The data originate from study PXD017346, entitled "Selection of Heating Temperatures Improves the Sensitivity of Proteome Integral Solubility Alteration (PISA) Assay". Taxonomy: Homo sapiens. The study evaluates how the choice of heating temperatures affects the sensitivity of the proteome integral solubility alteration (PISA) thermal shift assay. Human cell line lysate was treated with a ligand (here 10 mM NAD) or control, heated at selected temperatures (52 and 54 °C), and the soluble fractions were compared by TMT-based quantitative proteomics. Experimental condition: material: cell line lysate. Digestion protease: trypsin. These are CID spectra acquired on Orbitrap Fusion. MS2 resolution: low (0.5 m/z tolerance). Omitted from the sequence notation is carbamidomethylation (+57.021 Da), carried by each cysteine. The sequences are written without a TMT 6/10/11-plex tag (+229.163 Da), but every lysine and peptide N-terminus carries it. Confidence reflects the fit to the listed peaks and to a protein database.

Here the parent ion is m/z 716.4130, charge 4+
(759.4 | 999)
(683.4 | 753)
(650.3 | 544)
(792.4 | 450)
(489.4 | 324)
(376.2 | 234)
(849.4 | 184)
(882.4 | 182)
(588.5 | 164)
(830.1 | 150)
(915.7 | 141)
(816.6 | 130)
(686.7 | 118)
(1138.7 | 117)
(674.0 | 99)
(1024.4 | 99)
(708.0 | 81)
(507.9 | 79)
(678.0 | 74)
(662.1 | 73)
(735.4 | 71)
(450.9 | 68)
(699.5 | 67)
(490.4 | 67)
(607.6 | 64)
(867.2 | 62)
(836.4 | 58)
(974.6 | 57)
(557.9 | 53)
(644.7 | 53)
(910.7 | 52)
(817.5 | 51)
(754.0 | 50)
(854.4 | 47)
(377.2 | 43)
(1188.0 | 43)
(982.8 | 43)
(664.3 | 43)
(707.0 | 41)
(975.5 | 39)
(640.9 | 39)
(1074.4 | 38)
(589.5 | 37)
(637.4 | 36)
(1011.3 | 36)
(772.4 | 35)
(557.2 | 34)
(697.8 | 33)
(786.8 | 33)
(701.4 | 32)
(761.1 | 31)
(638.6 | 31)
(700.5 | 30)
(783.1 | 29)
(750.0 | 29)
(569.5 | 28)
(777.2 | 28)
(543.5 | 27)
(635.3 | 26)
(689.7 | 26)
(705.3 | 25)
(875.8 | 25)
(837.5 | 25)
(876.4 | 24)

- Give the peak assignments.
  y(1)+ (376.2); y(2)+ (489.4); y(3)+ (588.5); y(5)+ (816.6); y(6)+ (915.7); b(3)+ (635.3); b(4)+ (772.4); b(13)++ (910.7); b(14)++ (974.6); b(14)+++ (650.3); b(15)++ (1024.4); b(15)+++ (683.4); b(17)+++ (759.4); b(18)+++ (792.4); y(4)-H2O+ (699.5); b(5)-H2O+ (882.4); y(1)+ M+1 (377.2); y(2)+ M+1 (490.4); y(3)+ M+1 (589.5); y(5)+ M+1 (817.5)

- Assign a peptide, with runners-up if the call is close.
  EIYHQNVQNLTHLQVVEVLK, firm, 99%

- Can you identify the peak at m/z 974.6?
  Peak at m/z 974.6, assigned b(14)++: the first 14 residues (EIYHQNVQNLTHLQ), charge 2+.

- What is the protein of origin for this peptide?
  Membrane-associated guanylate kinase, WW and PDZ domain-containing protein 3 (MAGI3, Q5TCQ9), residues 621 to 640.